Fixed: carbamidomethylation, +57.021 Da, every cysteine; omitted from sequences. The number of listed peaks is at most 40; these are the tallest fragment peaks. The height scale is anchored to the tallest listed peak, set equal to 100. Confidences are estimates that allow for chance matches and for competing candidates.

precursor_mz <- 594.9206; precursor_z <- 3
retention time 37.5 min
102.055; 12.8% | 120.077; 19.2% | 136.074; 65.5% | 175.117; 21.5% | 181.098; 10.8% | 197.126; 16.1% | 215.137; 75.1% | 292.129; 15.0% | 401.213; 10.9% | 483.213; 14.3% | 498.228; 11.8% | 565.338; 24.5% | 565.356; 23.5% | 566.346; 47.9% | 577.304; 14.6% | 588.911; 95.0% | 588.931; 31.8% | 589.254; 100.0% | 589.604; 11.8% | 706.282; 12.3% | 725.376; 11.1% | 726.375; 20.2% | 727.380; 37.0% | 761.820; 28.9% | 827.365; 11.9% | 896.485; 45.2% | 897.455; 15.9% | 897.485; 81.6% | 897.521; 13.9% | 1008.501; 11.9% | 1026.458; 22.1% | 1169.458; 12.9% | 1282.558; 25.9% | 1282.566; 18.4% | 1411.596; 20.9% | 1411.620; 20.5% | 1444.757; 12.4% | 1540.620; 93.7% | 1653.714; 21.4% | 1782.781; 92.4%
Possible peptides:
  EIEELYNNPQNPER, carrying a calcium ion in place of two protons (+37.947 Da) at an undetermined site: 0.35
Measured neutral mass: 1781.740 Da
Ion assignments:
102.055; 12.8% <a1+> | 120.077; 19.2% <none> | 136.074; 65.5% <immonium Y> | 175.117; 21.5% <y1+> | 181.098; 10.8% <none> | 197.126; 16.1% <none> | 215.137; 75.1% <a2+> | 292.129; 15.0% <none> | 401.213; 10.9% <none> | 483.213; 14.3% <b4-H2O+> | 498.228; 11.8% <none> | 565.338; 24.5% <none> | 565.356; 23.5% <none> | 566.346; 47.9% <none> | 577.304; 14.6% <none> | 588.911; 95.0% <none> | 588.931; 31.8% <prec-H2O+++> | 589.254; 100.0% <prec-NH3+++> | 589.604; 11.8% <none> | 706.282; 12.3% <none> | 725.376; 11.1% <none> | 726.375; 20.2% <none> | 727.380; 37.0% <none> | 761.820; 28.9% <y12-H2O++> | 827.365; 11.9% <y13++> | 896.485; 45.2% <none> | 897.455; 15.9% <none> | 897.485; 81.6% <none> | 897.521; 13.9% <none> | 1008.501; 11.9% <none> | 1026.458; 22.1% <none> | 1169.458; 12.9% <y9+> | 1282.558; 25.9% <y10+> | 1282.566; 18.4% <none> | 1411.596; 20.9% <y11+> | 1411.620; 20.5% <none> | 1444.757; 12.4% <none> | 1540.620; 93.7% <y12+> | 1653.714; 21.4% <y13+> | 1782.781; 92.4% <none>

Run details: The study covers Pan troglodytes and Pongo pygmaeus. Sample conditions: material: seminal plasma. The proteins had been digested by trypsin. Instrument | Orbitrap Fusion.